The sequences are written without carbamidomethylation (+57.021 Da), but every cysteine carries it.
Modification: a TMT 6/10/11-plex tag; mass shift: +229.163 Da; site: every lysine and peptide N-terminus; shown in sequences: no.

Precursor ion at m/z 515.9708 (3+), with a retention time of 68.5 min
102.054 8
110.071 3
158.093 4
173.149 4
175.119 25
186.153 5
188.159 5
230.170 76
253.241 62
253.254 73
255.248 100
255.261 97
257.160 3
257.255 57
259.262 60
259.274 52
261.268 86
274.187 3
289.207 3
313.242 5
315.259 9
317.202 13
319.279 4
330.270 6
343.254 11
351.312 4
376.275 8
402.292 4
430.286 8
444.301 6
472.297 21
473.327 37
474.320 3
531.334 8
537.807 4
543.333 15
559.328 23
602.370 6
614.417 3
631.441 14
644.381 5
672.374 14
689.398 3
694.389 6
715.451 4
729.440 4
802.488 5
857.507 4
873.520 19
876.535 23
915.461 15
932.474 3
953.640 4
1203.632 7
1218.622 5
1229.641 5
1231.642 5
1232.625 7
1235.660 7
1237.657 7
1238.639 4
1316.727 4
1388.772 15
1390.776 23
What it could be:
1. LEAEQDKVR | good
Formula: C61[13C]8H118N16[15N]2O21
Theoretical neutral mass: 1544.8928 Da
Bonds covered: 7 of 8
Source protein: Ribosome-binding protein 1 (MGAL_10B082617, A0A8B6D5B5)
Residues: 44-52
Neutral mass: 1544.891 Da
Residues the ladder does not order: Q5-D6
Fragment assignments: imm(E) (102.054) | y1-NH3 (158.093) | y1 (175.119) | cleaved tag (230.170) | y2-NH3 (257.160) | y2 (274.187) | a1 (315.259) | b1 (343.254) | a2 (444.301) | b2 (472.297) | y7^2 (537.807) | b3 (543.333) | y3-NH3 (614.417) | y3 (631.441) | a4 (644.381) | b4 (672.374) | y4-NH3 (729.440) | y5-NH3 (857.507) | b6 (915.461)

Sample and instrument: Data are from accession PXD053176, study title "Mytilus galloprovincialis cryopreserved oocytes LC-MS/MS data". The origin of the sample is Mytilus galloprovincialis. Experimental condition: material: oocytes; multiplexed conditions: seawater control, DMSO 1.5 M, ethylene glycol 1.5 M, each cryoprotectant with flash freezing or monitored slow freezing; fraction: 3. Peptides were generated by digestion with trypsin. Instrument: LTQ Orbitrap Elite.